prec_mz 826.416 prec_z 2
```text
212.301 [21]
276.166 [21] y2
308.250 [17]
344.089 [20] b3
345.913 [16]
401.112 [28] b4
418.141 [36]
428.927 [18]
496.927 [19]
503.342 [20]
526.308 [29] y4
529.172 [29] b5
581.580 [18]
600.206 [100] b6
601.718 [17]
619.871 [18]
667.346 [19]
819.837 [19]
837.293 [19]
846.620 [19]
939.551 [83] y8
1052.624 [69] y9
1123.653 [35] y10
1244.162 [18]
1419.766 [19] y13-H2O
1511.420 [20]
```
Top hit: C(pyrocam)AEGQALLNSVLHTR - more likely than not

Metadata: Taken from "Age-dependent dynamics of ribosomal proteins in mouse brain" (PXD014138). Sample species: Mus musculus. Experimental condition: strain: CD-1 IGS. Digestion was done with trypsin. The mass spectrometer used for acquisition was Orbitrap Fusion.